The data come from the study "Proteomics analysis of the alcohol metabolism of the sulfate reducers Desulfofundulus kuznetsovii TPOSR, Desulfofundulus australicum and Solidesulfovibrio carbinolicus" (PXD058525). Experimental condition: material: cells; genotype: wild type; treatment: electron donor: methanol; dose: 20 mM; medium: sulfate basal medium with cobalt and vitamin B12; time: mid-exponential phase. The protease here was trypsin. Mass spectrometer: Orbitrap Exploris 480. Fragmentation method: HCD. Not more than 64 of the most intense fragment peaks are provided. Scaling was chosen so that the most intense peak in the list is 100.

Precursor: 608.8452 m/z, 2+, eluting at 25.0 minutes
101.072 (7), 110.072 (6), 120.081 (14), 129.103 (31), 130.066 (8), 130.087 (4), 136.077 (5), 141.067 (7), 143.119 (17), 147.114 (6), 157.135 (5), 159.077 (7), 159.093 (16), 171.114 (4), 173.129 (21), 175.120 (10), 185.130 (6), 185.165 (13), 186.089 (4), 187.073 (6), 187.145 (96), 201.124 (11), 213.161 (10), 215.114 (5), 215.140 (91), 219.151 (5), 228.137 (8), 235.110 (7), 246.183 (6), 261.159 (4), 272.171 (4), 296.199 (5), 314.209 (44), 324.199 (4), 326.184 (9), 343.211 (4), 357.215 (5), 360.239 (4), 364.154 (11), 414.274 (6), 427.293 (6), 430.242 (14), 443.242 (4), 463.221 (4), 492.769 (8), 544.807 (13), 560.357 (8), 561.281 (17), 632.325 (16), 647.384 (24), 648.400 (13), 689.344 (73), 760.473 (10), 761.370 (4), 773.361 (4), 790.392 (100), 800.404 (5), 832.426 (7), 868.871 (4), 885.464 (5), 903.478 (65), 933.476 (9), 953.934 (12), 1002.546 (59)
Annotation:
y1 +R 175.12
y3 +PA 343.21
y4 +S 430.24
y5 +M 561.28
y6 +A 632.33
y7 +G 689.34
y8 +T 790.39
y9 +L 903.48
y10 +V 1002.55
b2 +TI 215.14
b3 +V 314.21
b4 +L 427.29
y3-17 326.18
y8-17 773.36
y9-18 885.46
y10-18^2 492.77
b3-18 296.20
a2 187.15
int(TG-18) 141.07
int(TG) 159.08
int(IV-28) 185.17
int(IV) 213.16
Peptide matches:
1) TIVLTGAMSPAR - high
Elemental formula: C52H93N15O16S; Error: +9.3 ppm; Intensity explained: 65%; Backbone bonds with an ion: 9 of 11; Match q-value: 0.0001; Measured neutral mass: 1215.676 Da